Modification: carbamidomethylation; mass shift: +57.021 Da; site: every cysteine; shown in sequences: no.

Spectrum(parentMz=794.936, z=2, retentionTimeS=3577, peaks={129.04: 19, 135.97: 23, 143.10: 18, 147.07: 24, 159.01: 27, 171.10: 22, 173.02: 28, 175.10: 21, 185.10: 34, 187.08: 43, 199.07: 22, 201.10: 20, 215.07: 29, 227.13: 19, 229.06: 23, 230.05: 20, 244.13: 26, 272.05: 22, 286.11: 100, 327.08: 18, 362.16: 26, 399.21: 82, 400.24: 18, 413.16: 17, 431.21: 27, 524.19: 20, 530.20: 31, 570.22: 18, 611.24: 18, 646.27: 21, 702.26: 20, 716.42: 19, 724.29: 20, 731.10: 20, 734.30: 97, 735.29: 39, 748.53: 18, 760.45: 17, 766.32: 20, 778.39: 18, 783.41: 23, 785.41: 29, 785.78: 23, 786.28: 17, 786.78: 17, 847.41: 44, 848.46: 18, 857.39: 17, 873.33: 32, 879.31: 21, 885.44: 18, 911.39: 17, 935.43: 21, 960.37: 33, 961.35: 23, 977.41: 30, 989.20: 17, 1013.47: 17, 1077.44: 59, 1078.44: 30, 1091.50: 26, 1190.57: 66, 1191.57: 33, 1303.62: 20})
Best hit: DAVIITELPFQTNK, 99%
Molecular formula: C72H117N17O23; Matched intensity: 47%
Matched peaks: 129.04 y1-H2O, 147.07 y1, 159.01 a2, 187.08 b2, 244.13 y2-NH3, 286.11 b3, 362.16 y3, 399.21 b4, 400.24 b4 M+1, 716.42 y6-H2O, 724.29 b7-H2O, 734.30 y6, 735.29 y6 M+1, 785.78 p-H2O++, 847.41 y7, 848.46 y7 M+1, 1077.44 y9, 1078.44 y9 M+1, 1190.57 y10, 1191.57 y10 M+1, 1303.62 y11

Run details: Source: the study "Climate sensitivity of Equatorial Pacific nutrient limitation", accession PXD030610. The sample: organism: marine plankton community; material: filtered near-surface seawater particles. Protease for the digest: trypsin. The mass spectrometer used for acquisition was Orbitrap Fusion. The fragment scans are low resolution (about ±0.5 m/z).